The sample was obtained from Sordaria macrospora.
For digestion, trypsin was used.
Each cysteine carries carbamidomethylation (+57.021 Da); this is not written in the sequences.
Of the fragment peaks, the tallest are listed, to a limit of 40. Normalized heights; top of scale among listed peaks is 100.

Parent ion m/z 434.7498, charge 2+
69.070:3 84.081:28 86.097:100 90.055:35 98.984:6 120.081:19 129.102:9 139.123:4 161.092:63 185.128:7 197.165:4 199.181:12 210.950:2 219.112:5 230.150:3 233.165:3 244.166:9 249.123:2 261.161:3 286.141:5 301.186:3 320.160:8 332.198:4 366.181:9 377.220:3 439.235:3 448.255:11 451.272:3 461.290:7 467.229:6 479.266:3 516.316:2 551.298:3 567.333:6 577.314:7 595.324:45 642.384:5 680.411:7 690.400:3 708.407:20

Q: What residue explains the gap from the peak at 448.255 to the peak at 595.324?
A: Observed 147.069, residue mass 147.068, matched to phenylalanine (F).

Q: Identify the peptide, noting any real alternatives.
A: KTFAFIAA
Confidence: 99%

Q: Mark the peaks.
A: 86.097 [Imm-L/I] | 161.092 [y2] | 595.324 [b5] | 90.055 [y1] | 84.081 [Imm-K-NH3] | 708.407 [b6] | 120.081 [Imm-F] | 448.255 [b4] | 366.181 [int FAF] | 320.160 [int TFA] | 577.314 [b5-H2O] | 680.411 [a6] | 185.128 [int IA] | 467.229 [int TFAF] | 567.333 [a5] | 219.112 [int FA] | 332.198 [int AFI] | 479.266 [int FAFI] | 377.220 [b3] | 690.400 [b6-H2O] | 233.165 [int FI-CO] | 261.161 [int FI] | 230.150 [b2] | 249.123 [int TF]

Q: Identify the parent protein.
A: SMP-30/Gluconolactonase/LRE-like region domain-containing protein (SMACR_06848, A0A8S8ZPJ0), residues 321 to 328.

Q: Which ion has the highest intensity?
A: m/z 86.097 is assigned as Imm-L/I, that is, the immonium ion of leucine or isoleucine.

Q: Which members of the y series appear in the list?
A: y1 and y2.

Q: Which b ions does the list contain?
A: b2, b3, b4, b5 and b6.